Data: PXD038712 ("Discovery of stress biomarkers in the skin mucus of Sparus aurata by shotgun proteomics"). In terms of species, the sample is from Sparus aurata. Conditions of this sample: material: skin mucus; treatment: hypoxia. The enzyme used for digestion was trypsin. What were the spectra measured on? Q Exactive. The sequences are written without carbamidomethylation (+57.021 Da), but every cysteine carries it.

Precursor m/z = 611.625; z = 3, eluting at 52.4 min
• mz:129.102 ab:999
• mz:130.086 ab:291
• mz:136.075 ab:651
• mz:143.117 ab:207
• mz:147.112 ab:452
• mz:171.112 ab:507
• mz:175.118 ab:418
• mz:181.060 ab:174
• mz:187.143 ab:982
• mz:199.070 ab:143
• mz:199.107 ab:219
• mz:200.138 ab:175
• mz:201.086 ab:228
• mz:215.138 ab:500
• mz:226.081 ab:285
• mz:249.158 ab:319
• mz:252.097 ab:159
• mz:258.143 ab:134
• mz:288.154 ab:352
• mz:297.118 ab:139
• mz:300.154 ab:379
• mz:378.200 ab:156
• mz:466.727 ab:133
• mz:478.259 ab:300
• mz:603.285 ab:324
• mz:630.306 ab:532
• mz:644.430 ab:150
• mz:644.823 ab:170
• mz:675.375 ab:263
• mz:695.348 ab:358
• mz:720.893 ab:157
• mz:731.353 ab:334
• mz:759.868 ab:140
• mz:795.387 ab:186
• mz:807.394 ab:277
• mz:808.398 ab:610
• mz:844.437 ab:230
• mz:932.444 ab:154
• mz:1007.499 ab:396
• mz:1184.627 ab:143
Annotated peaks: y1-H2O at 129.10, y1-NH3 at 130.09, y1 at 147.11, y3++ at 187.14, b2-H2O at 226.08, b3-H2O at 297.12, y7++ at 478.26, y10++ at 644.82, y11++ at 695.35, y12++ at 759.87, y13++ at 795.39
Possible peptides:
#1 ENAETFADHRECILK (0.99)
PTMs: only the fixed ones
Monoisotopic mass: 1831.8523 Da
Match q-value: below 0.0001
Species: Sparus aurata
Neutral mass: 1831.853 Da
Residues whose order the peaks leave open: E1-N2, F6-D8, H9-C12
Probably co-isolated: TLYLTPEQEK, 2+, precursor 611.32. Ions: b2 at 215.14, b3 at 378.20, y5 at 630.31, y6 at 731.35, y7 at 844.44, y8 at 1007.50